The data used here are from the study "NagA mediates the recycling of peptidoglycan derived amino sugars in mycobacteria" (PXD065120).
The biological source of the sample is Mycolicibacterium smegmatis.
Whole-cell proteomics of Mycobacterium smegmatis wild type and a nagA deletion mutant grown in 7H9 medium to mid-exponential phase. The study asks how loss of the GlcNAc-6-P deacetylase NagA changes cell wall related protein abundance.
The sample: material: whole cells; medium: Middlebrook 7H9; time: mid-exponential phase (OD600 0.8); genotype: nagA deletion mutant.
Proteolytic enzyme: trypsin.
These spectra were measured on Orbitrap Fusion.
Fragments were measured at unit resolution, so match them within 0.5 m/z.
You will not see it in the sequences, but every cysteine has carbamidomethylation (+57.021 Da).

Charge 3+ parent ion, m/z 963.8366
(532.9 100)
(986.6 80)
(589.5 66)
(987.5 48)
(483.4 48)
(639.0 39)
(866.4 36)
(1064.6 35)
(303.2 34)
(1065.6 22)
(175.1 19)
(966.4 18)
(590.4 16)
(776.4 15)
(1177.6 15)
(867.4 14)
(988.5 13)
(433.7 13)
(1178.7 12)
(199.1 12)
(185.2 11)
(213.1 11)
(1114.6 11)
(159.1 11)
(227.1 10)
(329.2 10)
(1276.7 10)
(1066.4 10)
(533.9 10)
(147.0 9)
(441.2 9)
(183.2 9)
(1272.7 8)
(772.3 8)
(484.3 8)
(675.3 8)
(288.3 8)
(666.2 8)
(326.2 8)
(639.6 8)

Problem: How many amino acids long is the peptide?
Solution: 27 residues in total.

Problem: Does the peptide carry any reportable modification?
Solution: None to report.

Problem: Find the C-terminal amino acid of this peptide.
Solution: The residue is arginine (R).

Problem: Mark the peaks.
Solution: 175.1: y1, 303.2: y2, 433.7: b9++, 483.4: b10++, 532.9: b11++, 589.5: b12++, 639.0: b13++, 666.2: b7, 675.3: y5, 776.4: y6, 866.4: b9, 867.4: b9 iso1, 986.6: y8, 987.5: y8 iso1, 1064.6: b11, 1065.6: b11 iso1, 1114.6: y9, 1177.6: b12, 1178.7: b12 iso1, 1272.7: y11, 1276.7: b13

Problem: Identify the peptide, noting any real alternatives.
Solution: THGAIDAAEVVIVLIDASQPLTEQDQR (0.99)

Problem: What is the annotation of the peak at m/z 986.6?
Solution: For m/z 986.6, the assignment is y8: the last 8 residues (PLTEQDQR), charge 1+.

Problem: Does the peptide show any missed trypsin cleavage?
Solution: Missed sites: 0.

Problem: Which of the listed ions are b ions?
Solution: b7, b9, b10, b11, b12 and b13.

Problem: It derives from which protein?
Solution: GTPase Der (engA, I7FF59), residues 285 to 311.